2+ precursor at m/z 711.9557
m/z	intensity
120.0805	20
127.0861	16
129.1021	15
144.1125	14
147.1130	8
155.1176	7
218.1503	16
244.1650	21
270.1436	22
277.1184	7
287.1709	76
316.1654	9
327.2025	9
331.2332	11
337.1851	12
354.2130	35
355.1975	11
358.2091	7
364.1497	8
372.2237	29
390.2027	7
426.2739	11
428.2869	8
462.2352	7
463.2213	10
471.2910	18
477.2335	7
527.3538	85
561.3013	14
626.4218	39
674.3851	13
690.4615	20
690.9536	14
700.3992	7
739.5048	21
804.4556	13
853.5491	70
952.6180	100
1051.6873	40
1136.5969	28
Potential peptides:
1) LSK(+43.01)VVNIVPVIAK, 90%
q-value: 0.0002
Protein match: Septin-9 (SEPTIN9, Q9UHD8)
Protein positions: 433-445
Protein's organism: Homo sapiens
Precursor neutral mass: 1421.897 Da
Ion assignments: [(952.6180, "y9"), (527.3538, "y5"), (853.5491, "y8"), (1051.6873, "y10"), (626.4218, "y6"), (354.2130, "b3-H2O"), (372.2237, "b3"), (739.5048, "y7"), (471.2910, "b4"), (218.1503, "y2"), (129.1021, "y1-H2O"), (355.1975, "b3-NH3"), (331.2332, "y3"), (327.2025, "int. VNI"), (147.1130, "y1"), (358.2091, "int. SK(+43.01)V")]

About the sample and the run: Sampled organism(s): Homo sapiens. Conditions of this sample: material: colon biopsy tissue; clinical group: severe ulcerative colitis; treatment: none (no infliximab history). Digestion: trypsin. Spectra were recorded on Orbitrap Exploris 480 using HCD fragmentation.